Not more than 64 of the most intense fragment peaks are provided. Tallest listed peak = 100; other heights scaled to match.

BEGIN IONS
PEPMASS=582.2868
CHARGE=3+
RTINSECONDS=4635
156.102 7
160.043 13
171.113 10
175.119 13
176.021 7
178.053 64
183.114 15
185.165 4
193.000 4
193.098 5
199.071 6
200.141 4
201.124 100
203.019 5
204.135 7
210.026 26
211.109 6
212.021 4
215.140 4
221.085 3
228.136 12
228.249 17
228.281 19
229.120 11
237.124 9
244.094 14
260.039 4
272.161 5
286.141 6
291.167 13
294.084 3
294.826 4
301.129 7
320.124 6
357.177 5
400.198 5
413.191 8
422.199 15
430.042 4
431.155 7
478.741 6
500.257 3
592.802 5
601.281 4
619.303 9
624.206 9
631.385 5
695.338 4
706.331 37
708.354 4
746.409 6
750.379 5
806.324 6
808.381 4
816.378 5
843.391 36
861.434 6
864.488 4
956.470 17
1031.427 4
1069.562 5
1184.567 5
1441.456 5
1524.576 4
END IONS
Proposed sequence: INEGFDILHSGNC[+57.0215]LR
Estimated probability: 99%
Competing matches: none
PTMs: carbamidomethylation on C13 | Molecular formula: C74H117N23O24S | Calculated mass: 1743.8363 Da | Mass error: +1.3 ppm | Bond coverage: 10 of 14 | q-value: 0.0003
Peak annotations: y6 = 706.331 | y7 = 843.391 | y8 = 956.470 | y7++ = 422.199 | y1 = 175.119 | b2 = 228.136 | y5 = 619.303 | y7-H2O++ = 413.191 | GFD internal = 320.124 | b2-NH3 = 211.109 | y8++ = 478.741 | y10++ = 592.802 | y14++ = 816.378 | y9 = 1069.562 | y10 = 1184.567 | b3 = 357.177 | a2 = 200.141

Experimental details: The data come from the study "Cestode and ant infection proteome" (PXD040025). Sample origin: Temnothorax nylanderi. Digestion protease: trypsin. Mass spectrometer Q Exactive HF, fragmentation HCD.